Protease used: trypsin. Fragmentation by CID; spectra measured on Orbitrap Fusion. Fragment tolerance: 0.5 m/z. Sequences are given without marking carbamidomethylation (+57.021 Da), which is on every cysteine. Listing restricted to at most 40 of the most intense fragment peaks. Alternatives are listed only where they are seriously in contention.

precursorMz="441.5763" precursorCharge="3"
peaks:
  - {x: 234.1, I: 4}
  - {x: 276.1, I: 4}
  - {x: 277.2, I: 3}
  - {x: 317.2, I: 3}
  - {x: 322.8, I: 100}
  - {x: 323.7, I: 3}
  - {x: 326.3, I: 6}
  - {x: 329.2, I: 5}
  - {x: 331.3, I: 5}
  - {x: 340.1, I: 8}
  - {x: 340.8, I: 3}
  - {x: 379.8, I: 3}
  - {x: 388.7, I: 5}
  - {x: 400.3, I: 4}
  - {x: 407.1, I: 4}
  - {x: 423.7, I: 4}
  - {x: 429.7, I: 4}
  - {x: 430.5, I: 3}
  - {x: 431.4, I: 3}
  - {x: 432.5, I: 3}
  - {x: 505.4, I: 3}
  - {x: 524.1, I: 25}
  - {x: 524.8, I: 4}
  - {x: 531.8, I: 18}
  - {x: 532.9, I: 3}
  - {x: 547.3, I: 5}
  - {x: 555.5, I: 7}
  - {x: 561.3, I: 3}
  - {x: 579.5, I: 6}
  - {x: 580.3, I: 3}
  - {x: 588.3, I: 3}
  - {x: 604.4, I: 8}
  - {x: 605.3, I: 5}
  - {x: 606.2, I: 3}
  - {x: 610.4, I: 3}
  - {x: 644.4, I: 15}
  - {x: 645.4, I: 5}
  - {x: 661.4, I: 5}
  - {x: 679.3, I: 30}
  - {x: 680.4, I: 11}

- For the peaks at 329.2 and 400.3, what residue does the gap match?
  Between the peaks lies a gap of 71.1, matching alanine (A), for which the residue mass is 71.0.

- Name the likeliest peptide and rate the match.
  GGHQVTVPFAPGR
Match probability: 0.99

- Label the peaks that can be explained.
  234.1: b3-H2O
322.8: y6++
329.2: y3
388.7: b8++
400.3: y4
547.3: y5
644.4: y6
645.4: y6 13C
661.4: b7-H2O
679.3: b7
680.4: b7 13C

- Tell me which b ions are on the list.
  b7 and b8.

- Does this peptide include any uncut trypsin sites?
  Zero.

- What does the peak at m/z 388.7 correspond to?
  m/z 388.7, ion b8++, the first 8 residues (GGHQVTVP), charge 2+.

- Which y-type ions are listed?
  y3, y4, y5 and y6.